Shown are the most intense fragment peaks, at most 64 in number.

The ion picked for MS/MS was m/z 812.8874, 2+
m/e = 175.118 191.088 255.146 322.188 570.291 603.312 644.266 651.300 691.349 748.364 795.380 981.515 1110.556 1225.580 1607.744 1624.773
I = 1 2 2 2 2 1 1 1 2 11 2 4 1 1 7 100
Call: NERDEPVEAAGNAPR
Assignment confidence: 90%
Modifications: none | Theoretical neutral mass: 1623.7601 Da | Mass error: +0.1 ppm | Cleavages seen: 5 of 14 | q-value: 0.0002 | Protein: DUF309 domain-containing protein (SRIMR7_05570, A0ABY3YVE5) | Residues: 161-175 | Organism: Streptomyces rimosus | Order not shown by the fragments: N1-E2, P6-P14
Peak labels:
175.12  y1
981.52  y10
1110.56  y11
1225.58  y12
691.35  y13++
644.27  b5
255.15  y2-NH3
1624.77  prec

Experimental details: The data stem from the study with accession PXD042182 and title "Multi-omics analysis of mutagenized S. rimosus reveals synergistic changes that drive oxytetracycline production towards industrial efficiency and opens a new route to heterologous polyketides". Source species: Streptomyces rimosus subsp. rimosus. Sample conditions: material: cells. Proteins were digested with trypsin. Measurements were performed with Q Exactive HF as the instrument. Where isotope peaks gave a fragment's charge, it was converted to its singly charged m/z.